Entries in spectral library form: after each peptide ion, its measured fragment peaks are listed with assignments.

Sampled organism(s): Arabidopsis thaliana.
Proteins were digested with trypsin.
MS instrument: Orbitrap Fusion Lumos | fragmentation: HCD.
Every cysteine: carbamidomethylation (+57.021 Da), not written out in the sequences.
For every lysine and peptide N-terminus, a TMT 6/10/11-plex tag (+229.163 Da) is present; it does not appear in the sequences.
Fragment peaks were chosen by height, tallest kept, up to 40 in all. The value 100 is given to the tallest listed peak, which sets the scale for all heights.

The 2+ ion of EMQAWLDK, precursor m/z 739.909
110.071,24
133.043,17
136.075,15
178.312,92
230.170,100 (whole tag)
359.212,26 (b1)
376.275,85 (y1)
393.233,17
459.332,13
473.328,22
490.254,20 (b2)
491.301,20 (y2)
508.865,14
578.313,53
591.823,15
592.324,22
604.386,25 (y3)
618.311,33 (b3)
627.402,16
643.403,13
663.401,21
666.416,24
689.347,25 (b4)
691.397,81
707.405,16
716.940,29
730.907,14 (precursor-H2O^2)
731.396,21 (precursor-NH3^2)
790.465,61 (y4)
824.978,17
843.518,14
861.500,15 (y5)
875.428,27 (b5)
938.457,17
950.497,13
1103.537,38 (b7)
1120.597,25 (y7)
1320.675,31
1321.677,68
1324.672,21
Assignment confidence: 0.99

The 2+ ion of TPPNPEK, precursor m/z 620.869
110.071,4
173.150,7
175.156,9
178.311,35
188.160,5
212.103,12 (internal PN)
230.170,74 (whole tag)
248.181,5
287.192,17
301.689,8
303.223,33 (a1)
309.156,13 (internal PPN)
331.218,66 (b1)
376.276,32 (y1)
384.245,6
407.239,9 (y5^2)
447.252,5 (y6-NH3^2)
455.264,5
455.764,98 (y6^2)
473.330,4
505.319,5 (y2)
535.255,4 (internal PPNPE)
553.262,5
598.857,11
602.372,72 (y3)
611.370,4 (a4)
611.863,9 (precursor-H2O^2)
639.366,11 (b4)
699.386,6 (y4-NH3)
716.414,20 (y4)
753.393,10
813.467,32 (y5)
865.462,5 (b6)
909.517,5
910.520,100 (y6)
1011.568,8
1082.604,5
1083.603,16
1085.628,5
1086.619,7
Assignment confidence: 0.99